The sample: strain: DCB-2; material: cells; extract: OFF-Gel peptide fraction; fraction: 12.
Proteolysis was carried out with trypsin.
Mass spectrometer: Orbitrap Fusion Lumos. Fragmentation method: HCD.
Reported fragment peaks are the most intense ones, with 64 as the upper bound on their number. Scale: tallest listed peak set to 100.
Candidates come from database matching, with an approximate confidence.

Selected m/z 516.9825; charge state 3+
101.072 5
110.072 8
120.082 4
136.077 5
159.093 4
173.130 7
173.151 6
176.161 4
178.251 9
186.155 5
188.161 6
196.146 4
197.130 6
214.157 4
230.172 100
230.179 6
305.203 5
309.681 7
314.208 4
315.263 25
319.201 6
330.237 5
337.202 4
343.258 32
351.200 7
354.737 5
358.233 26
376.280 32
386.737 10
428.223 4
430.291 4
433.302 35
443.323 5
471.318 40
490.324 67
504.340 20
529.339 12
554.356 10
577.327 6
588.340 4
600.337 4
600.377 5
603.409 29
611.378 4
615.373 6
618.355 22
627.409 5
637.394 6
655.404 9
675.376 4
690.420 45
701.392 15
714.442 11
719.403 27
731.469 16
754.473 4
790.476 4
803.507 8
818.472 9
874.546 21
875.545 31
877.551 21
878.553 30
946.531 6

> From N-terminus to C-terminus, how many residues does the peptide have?
A total of 10 residues.

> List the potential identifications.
{"[TMT6plex]-QLM[Oxidation]TVQLGGK[TMT6plex]": "99%"}

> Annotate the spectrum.
376.280 = y1, 433.302 = y2, 490.324 = y3, 603.409 = y4, 731.469 = y5, 358.233 = b1, 471.318 = b2, 618.355 = b3, 719.403 = b4, 818.472 = b5, 946.531 = b6, 714.442 = y5-NH3, 554.356 = b3-CH4SO, 655.404 = b4-CH4SO, 701.392 = b4-H2O, 754.473 = b5-CH4SO, 330.237 = a1, 443.323 = a2, 790.476 = a5, 101.072 = immonium Q, 230.172 = tag ion

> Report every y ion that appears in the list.
y1, y2, y3, y4 and y5.

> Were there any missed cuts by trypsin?
Missed cleavages: none.

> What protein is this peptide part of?
GMP synthase [glutamine-hydrolyzing] (guaA, B8FNW7), residues 86 to 95.